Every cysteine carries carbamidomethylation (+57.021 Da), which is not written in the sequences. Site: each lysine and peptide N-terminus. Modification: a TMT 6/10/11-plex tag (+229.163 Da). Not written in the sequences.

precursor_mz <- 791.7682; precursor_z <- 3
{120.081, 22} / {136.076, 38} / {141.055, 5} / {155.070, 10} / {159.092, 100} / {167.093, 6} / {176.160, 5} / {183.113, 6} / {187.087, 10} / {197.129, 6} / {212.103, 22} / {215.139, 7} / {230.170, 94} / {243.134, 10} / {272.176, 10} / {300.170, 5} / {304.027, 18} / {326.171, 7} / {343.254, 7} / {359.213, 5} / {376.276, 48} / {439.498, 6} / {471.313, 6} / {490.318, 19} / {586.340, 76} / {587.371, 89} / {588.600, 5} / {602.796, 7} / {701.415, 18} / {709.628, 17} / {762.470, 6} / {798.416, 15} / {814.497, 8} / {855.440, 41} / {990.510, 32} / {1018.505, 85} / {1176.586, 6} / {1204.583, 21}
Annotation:
159.092 immonium W
230.170 whole tag
587.371 y3
1018.505 b7
586.340 b3
376.276 y1
855.440 b6
136.076 immonium Y
990.510 a7
212.103 int NP
1204.583 b8
490.318 y2
701.415 y4
798.416 b5
272.176 int WI-CO
243.134 int IE
814.497 y5
343.254 b1
215.139 int IE-CO
1176.586 a8
471.313 b2
300.170 int WI
Proposed peptide: IQDPDGYWIEILNPNK
Reliability: 0.99
Mods: only the fixed ones
Formula: C104[13C]8H171N23[15N]2O31
Calculated mass: 2372.2782 Da
Explained intensity: 84%
Bond coverage: 12 of 15
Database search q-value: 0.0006
From protein: Lactoylglutathione lyase (Glo1, Q9CPU0)
Protein positions: 164-179
Organism: Mus musculus
Neutral mass: 2372.283 Da
Residues whose order the peaks leave open: P4-D5, I9-I11

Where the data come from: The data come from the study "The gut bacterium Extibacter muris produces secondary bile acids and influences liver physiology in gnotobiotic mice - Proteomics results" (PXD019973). The sample was sourced from Mus musculus. Conditions of this sample: material: liver. The peptides come from proteins digested with trypsin. The mass spectrometer used for acquisition was Q Exactive HF.